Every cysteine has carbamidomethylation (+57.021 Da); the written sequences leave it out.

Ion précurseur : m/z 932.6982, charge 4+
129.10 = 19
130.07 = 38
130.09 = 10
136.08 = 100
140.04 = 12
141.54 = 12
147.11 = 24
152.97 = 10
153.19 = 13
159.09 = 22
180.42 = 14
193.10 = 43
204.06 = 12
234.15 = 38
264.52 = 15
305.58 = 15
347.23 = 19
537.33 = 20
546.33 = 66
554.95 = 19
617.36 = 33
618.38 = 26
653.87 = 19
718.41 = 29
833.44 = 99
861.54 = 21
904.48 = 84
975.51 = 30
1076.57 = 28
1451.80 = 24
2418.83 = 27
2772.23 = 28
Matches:
- GYEQYAYDGKDYLALNEDLRSWTAADTAAQISK at M+1 [0.60]
- GYEQYAYDGKDYLALN[Deamidated]EDLRSWTAADTAAQISK [0.15]
- GYEQ[Deamidated]YAYDGKDYLALNEDLRSWTAADTAAQISK [0.15]
Observed mass: 3726.764 Da (M+1 peak)
Marked peaks for the leading candidate: 147.11: y1 | 234.15: y2 | 347.23: y3 | 546.33: y5 | 617.36: y6 | 718.41: y7 | 833.44: y8 | 904.48: y9 | 975.51: y10 | 1076.57: y11 | 129.10: y1-H2O | 130.09: y1-NH3 | 193.10: a2 | 136.08: imm(Y) | 159.09: imm(W)

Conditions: Organism(s): Homo sapiens. Peptides were generated by digestion with trypsin. Fragmentation was carried out by HCD.